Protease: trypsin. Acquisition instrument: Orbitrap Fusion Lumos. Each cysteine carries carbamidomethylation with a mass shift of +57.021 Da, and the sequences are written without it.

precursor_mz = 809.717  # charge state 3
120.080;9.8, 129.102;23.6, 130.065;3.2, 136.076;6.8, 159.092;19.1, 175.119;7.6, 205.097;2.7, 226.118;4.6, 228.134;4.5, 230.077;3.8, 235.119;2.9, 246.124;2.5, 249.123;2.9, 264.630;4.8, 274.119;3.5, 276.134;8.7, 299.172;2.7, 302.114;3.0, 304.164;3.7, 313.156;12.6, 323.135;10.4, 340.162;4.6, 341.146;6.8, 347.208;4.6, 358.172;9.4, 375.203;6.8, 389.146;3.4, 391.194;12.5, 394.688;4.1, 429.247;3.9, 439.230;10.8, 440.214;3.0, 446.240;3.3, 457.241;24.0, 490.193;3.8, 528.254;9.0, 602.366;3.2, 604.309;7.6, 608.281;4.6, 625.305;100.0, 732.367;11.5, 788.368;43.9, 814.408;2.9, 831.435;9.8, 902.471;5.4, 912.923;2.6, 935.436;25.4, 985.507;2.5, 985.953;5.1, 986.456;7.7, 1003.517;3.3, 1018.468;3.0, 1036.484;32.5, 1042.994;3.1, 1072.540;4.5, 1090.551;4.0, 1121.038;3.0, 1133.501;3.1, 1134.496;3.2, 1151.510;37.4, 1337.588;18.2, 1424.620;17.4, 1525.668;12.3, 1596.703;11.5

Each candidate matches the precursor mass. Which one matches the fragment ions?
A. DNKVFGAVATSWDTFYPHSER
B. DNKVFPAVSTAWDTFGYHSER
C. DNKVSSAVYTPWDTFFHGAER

Choice A, DNKVFGAVATSWDTFYPHSER. The counts of b and y ions that match are 26 for A, 10 for B and 7 for C.

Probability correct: 99%
Peak labels:
120.080 → imm. F
136.076 → imm. Y
159.092 → imm. W
175.119 → y1
205.097 → internal FG
228.134 → internal GAV
230.077 → b2
235.119 → internal PH
246.124 → internal SW-CO
249.123 → internal TF
264.630 → y4 2+
274.119 → internal SW
276.134 → internal FGA
299.172 → internal GAVA
302.114 → internal WD
304.164 → y2
313.156 → y5 2+
340.162 → b3-H2O
341.146 → b3-NH3
358.172 → b3
375.203 → internal VFGA
389.146 → internal SWD
391.194 → y3
394.688 → y6 2+
429.247 → a4
439.230 → b4-H2O
440.214 → b4-NH3
457.241 → b4
490.193 → internal TSWD
528.254 → y4
604.309 → b5
608.281 → y5-NH3
625.305 → y5
732.367 → b7
788.368 → y6
814.408 → b8-NH3
831.435 → b8
902.471 → b9
935.436 → y7
985.507 → b10-H2O
985.953 → y17 2+
986.456 → y17 2+ isotope
1003.517 → b10
1018.468 → y8-H2O
1036.484 → y8
1072.540 → b11-H2O
1090.551 → b11
1133.501 → y9-H2O
1134.496 → y9-H2O isotope
1151.510 → y9
1337.588 → y10
1424.620 → y11
1525.668 → y12
1596.703 → y13